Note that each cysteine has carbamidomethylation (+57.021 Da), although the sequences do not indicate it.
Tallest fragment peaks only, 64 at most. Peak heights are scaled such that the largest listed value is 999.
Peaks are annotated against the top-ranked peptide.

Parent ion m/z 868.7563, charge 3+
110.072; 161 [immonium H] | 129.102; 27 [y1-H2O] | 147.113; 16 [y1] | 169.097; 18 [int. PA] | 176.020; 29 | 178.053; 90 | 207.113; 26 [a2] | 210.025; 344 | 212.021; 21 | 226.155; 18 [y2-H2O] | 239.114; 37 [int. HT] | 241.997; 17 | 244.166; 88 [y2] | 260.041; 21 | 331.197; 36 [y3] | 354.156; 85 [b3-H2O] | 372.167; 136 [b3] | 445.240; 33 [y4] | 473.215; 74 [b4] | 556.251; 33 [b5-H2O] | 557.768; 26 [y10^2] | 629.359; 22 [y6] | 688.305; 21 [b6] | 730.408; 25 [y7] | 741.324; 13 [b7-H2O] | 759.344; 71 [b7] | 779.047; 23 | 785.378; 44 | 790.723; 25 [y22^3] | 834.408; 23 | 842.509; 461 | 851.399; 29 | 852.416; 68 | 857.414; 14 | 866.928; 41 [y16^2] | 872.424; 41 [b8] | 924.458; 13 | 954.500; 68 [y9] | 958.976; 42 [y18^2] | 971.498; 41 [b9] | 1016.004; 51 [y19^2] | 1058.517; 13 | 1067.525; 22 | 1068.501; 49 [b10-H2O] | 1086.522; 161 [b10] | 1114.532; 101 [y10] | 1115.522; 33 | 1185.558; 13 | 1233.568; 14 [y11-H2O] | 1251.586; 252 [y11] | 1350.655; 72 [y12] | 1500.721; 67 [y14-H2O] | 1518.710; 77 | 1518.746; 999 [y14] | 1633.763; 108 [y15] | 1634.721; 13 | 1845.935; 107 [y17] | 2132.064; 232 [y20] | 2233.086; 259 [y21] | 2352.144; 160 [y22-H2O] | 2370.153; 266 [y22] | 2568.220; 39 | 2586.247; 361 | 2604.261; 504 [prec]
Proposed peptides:
- SFHTTNALVDPAVHCSHTAINSPK, probability 99%
Chemical formula: C112H174N34O36S | Calculated monoisotopic mass: 2603.2551 Da | Share of listed intensity explained: 72% | Bonds covered: 19 of 23 | Protein match: Zinc finger protein (ACA1_066080, L8GXW3) | Species: Acanthamoeba castellanii | Observed mass: 2603.247 Da | Order not shown by the fragments: S1-F2, P11-A12, S16-H17, A19-I20

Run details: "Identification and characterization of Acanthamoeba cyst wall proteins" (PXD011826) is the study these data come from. The sample analysed here came from Acanthamoeba castellanii str. Neff. Recorded for this sample: strain: Neff; material: purified mature cyst walls. The digest was prepared with trypsin.